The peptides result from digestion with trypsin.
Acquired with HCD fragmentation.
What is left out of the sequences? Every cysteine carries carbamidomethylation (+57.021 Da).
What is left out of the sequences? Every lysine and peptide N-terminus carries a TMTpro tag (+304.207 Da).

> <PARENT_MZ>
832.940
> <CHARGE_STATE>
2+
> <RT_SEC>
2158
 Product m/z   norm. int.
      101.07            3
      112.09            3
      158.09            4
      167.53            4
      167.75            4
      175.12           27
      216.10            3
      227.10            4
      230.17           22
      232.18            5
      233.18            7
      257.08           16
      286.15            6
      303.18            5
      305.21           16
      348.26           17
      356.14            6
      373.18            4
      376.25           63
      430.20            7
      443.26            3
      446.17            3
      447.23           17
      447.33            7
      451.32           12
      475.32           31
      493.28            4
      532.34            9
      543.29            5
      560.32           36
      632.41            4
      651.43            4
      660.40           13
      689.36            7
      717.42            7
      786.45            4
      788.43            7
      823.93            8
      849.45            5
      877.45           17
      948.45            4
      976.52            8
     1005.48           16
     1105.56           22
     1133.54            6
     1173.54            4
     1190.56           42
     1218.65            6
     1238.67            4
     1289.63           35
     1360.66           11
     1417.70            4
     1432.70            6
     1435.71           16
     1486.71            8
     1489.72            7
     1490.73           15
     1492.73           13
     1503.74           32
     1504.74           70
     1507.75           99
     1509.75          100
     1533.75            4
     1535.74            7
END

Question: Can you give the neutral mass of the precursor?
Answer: It is 1663.865 Da, since (m/z − 1.00728) × 2 gives that value.

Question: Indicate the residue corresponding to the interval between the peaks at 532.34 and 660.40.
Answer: Spacing 128.06 -> glutamine (Q), residue mass 128.06.

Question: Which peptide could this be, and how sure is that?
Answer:
1) AVGQGCVEIGSQR (prob. 0.99)

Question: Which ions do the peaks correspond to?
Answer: 175.12: y1; 303.18: y2; 447.23: y4; 560.32: y5; 689.36: y6; 788.43: y7; 1005.48: y9; 1133.54: y10; 1190.56: y11; 1289.63: y12; 376.25: b1; 475.32: b2; 532.34: b3; 660.40: b4; 717.42: b5; 877.45: b6; 976.52: b7; 1105.56: b8; 1218.65: b9; 158.09: y1-17; 286.15: y2-17; 373.18: y3-17; 430.20: y4-17; 543.29: y5-17; 1173.54: y11-17; 348.26: a1; 447.33: a2; 632.41: a4; 849.45: a6; 823.93: prec-18^2; 216.10: internal SQ; 446.17: internal GCVE; 101.07: immonium Q; 112.09: immonium R-17; 305.21: cleaved tag

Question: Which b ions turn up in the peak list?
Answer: b1, b2, b3, b4, b5, b6, b7, b8 and b9.

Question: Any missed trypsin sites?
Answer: No site was missed.

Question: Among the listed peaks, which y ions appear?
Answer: y1, y2, y4, y5, y6, y7, y9, y10, y11 and y12.

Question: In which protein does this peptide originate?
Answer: Retinoblastoma-associated protein (RB1, P06400, Homo sapiens), residues 433 to 445.